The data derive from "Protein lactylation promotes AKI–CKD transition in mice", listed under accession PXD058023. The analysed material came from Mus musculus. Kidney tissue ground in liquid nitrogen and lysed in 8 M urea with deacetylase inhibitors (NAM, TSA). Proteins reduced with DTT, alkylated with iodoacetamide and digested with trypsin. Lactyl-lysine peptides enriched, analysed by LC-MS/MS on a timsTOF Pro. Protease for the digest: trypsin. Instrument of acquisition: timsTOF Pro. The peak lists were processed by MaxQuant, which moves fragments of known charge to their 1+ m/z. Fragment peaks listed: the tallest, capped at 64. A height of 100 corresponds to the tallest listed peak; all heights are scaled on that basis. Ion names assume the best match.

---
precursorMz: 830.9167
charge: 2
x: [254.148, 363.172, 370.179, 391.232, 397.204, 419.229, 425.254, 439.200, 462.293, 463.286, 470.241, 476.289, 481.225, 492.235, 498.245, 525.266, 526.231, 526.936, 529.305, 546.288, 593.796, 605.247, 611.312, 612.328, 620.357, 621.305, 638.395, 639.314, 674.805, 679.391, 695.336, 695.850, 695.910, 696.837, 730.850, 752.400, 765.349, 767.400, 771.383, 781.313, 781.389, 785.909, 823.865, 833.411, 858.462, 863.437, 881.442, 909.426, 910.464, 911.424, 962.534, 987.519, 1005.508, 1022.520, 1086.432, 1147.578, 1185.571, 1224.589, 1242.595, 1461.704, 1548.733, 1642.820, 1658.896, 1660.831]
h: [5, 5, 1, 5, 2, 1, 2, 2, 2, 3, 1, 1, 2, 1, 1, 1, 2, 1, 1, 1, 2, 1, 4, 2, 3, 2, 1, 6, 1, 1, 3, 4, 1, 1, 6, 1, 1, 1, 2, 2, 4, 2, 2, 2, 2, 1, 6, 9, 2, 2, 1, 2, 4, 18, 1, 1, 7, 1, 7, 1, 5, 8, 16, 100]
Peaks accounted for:
m/z 254.148: b3-H2O
m/z 391.232: a4
m/z 419.229: b4
m/z 439.200: AFGY internal
m/z 462.293: y3
m/z 620.357: y5
m/z 621.305: b6-H2O
m/z 639.314: b6
m/z 695.336: y11 2+
m/z 730.850: y12 2+
m/z 752.400: b7
m/z 863.437: b8-H2O
m/z 881.442: b8
m/z 909.426: y7
m/z 1005.508: y8-NH3
m/z 1022.520: y8
m/z 1185.571: y9
m/z 1224.589: y10-H2O
m/z 1242.595: y10
m/z 1660.831: precursor
Proposed sequence: ISAFGYLEC[+57.0215]SAK[+86.0368]TK 85%
Modifications: carbamidomethylation on C9 and hydroxyisobutyrylation on K12; Calculated monoisotopic mass: 1659.8178 Da; Matched intensity: 65%; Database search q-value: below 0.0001; Protein's organism: Mus musculus; Neutral mass: 1659.819 Da